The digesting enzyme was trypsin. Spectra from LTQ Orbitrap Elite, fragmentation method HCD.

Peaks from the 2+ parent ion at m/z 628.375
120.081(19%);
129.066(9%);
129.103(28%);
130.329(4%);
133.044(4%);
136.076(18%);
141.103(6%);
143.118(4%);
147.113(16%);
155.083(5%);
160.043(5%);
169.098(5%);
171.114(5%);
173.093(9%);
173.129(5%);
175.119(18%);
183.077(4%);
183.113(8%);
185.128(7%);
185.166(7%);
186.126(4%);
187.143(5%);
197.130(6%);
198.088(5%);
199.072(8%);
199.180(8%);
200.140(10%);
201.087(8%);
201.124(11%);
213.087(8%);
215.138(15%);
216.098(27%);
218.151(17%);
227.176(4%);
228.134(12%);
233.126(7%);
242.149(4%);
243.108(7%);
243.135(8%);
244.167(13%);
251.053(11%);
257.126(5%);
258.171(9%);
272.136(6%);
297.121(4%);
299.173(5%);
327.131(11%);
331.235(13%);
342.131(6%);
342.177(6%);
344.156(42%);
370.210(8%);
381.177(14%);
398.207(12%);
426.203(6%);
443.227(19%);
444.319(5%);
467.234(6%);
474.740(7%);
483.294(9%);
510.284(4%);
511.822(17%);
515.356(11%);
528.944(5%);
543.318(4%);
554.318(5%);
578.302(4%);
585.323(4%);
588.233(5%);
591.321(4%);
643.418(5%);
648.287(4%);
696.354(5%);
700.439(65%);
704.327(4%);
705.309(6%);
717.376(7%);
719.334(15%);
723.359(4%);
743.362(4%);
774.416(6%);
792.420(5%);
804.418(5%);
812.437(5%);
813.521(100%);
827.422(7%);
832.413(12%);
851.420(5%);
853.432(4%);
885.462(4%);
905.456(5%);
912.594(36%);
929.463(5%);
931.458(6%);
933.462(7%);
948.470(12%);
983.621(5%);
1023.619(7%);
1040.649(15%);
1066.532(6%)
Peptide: TNQVLGQALLAK
Estimated probability: 0.99
Close rivals: none in contention
Residues the ladder does not order: T1-N2
Ions assigned:
m/z 813.521: y8
m/z 700.439: y7
m/z 344.156: b3
m/z 912.594: y9
m/z 129.103: y1-H2O
m/z 216.098: b2
m/z 443.227: b4
m/z 218.151: y2
m/z 147.113: y1
m/z 1040.649: y10
m/z 331.235: y3
m/z 228.134: internal-QV
m/z 515.356: y5
m/z 327.131: b3-NH3
m/z 201.124: y2-NH3
m/z 200.140: y2-H2O
m/z 199.072: b2-NH3
m/z 370.210: internal-LGQA
m/z 199.180: internal-LL-CO
m/z 1023.619: y10-NH3
m/z 185.128: internal-AL
m/z 243.108: internal-NQ
m/z 342.177: internal-NQV
m/z 426.203: b4-NH3
m/z 299.173: internal-LGQ
m/z 257.126: internal-GQA
m/z 198.088: b2-H2O
m/z 444.319: y4
m/z 171.114: internal-LG
m/z 812.437: b8
m/z 643.418: y6
m/z 143.118: internal-LG-CO
m/z 227.176: internal-LL